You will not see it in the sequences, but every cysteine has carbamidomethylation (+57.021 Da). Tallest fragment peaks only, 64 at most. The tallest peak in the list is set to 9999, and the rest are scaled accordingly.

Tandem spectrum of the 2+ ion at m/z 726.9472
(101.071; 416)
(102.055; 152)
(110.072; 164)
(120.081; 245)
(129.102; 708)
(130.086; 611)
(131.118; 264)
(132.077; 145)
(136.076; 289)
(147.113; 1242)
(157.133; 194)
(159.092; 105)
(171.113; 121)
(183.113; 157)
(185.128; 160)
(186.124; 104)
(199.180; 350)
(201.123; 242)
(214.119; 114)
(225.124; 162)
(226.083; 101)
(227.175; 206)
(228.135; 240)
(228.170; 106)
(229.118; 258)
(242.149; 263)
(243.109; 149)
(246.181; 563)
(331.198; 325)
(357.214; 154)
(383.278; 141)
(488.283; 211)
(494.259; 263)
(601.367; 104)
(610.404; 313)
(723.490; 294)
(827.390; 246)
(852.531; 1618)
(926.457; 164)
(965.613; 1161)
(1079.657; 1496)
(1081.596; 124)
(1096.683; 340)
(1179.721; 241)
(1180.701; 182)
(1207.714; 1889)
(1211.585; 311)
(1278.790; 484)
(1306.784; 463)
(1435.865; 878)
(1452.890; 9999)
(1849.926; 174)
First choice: ILRVQLELNQVK
Probability correct: 99%
Mods: none
Elemental formula: C65H117N19O18
Theoretical neutral mass: 1451.8824 Da
Mass error: -1.8 ppm
Measured neutral mass: 1451.880 Da
Residues whose order the peaks leave open: V4-Q5
Matched peaks: y1 at 147.11, y2 at 246.18, y4 at 488.28, y5 at 601.37, b2 at 227.18, b3 at 383.28, b5 at 610.40, b6 at 723.49, b7 at 852.53, b8 at 965.61, b9 at 1079.66, b10 at 1207.71, b11 at 1306.78, y1-H2O at 129.10, y1-NH3 at 130.09, y2-H2O at 228.17, y3-NH3 at 357.21, a2 at 199.18, a10 at 1179.72, a11 at 1278.79, p at 1452.89, imm Q at 101.07, imm E at 102.06

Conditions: This sample is of Danio rerio origin. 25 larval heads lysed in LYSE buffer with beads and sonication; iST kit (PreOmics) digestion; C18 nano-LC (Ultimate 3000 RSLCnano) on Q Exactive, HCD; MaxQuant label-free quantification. Conditions of this sample: material: larval heads. Protease used: trypsin. Recorded on Q Exactive. The software merged each recognised isotope cluster into one peak at charge 1.